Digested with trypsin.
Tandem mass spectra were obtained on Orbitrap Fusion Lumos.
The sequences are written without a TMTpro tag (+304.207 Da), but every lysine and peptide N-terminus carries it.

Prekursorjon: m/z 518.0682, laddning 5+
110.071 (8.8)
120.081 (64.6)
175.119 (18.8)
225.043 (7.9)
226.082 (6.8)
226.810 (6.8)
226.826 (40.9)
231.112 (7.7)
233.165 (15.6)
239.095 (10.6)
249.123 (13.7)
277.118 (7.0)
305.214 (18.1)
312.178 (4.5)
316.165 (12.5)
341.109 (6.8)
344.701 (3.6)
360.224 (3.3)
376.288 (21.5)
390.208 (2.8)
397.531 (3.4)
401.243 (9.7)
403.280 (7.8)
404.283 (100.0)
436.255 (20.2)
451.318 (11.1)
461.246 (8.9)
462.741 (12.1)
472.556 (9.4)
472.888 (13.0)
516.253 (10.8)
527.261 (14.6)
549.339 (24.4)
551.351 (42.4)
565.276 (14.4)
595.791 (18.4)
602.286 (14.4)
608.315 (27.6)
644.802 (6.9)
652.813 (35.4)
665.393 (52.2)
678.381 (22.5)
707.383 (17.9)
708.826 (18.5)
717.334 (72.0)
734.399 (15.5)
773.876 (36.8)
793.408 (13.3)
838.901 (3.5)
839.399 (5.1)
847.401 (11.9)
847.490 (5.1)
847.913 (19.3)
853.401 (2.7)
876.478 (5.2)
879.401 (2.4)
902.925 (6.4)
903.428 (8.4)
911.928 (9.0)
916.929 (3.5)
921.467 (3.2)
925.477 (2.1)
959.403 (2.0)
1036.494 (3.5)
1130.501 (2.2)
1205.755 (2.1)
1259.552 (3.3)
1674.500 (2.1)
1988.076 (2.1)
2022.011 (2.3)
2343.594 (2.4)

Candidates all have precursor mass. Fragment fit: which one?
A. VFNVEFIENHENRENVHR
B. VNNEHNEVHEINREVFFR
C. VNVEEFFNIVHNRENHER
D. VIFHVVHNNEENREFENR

Choice A (VFNVEFIENHENRENVHR). Number of matched b and y ions: 15 for A, 2 for B, 4 for C and 5 for D.

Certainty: 0.99
Explained peaks: 110.071 imm(H), 120.081 imm(F), 175.119 y1, 249.123 EF-CO internal, 277.118 EF internal, 305.214 whole tag, 312.178 y2, 376.288 a1, 397.531 y9+++, 404.283 b1, 462.741 y7++, 516.253 y12+++, 527.261 y8++, 551.351 b2, 565.276 y13+++, 595.791 y9++, 652.813 y10++, 665.393 b3, 708.826 y11-NH3++, 717.334 y11++, 773.876 y12++, 793.408 y6-NH3, 838.901 y13-NH3++, 839.399 y13-NH3++ isotope, 876.478 b5-NH3, 902.925 y14-H2O++, 903.428 y14-H2O++ isotope, 911.928 y14++, 1036.494 y8-NH3